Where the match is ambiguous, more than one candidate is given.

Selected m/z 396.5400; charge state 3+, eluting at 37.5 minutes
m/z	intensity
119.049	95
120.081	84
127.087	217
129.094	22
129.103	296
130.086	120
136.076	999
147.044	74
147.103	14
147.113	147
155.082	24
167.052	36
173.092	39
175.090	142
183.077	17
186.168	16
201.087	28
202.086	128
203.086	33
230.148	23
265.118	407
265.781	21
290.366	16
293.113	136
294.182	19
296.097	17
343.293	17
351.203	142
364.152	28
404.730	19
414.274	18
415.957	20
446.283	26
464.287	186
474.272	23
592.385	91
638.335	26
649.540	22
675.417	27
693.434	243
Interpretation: YEAMTKLGFK
Confidence: probable, 90%
Mods: none
Theoretical neutral mass: 1186.6056 Da
Precursor mass error: -6.3 ppm
Bonds covered: 8 of 9
Measured neutral mass: 1186.598 Da
Order not fixed by the main ion series: Y1-E2
Annotated peaks:
119.049	95	n/a
120.081	84	F immonium
127.087	217	n/a
129.094	22	n/a
129.103	296	y(1)-H2O
130.086	120	y(1)-NH3
136.076	999	Y immonium
147.044	74	n/a
147.103	14	n/a
147.113	147	y(1)
155.082	24	n/a
167.052	36	n/a
173.092	39	internal EA-CO
175.090	142	internal AM-CO
183.077	17	internal EA-H2O
186.168	16	n/a
201.087	28	internal EA
202.086	128	n/a
203.086	33	internal AM
230.148	23	internal TK
265.118	407	a(2)
265.781	21	n/a
290.366	16	n/a
293.113	136	b(2)
294.182	19	y(2)
296.097	17	n/a
343.293	17	n/a
351.203	142	y(3)
364.152	28	b(3)
404.730	19	n/a
414.274	18	n/a
415.957	20	n/a
446.283	26	n/a
464.287	186	y(4)
474.272	23	n/a
592.385	91	y(5)
638.335	26	n/a
649.540	22	n/a
675.417	27	y(6)-H2O
693.434	243	y(6)

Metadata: The sample comes from Homo sapiens. Digestion enzyme: trypsin. How were the ions fragmented? By HCD.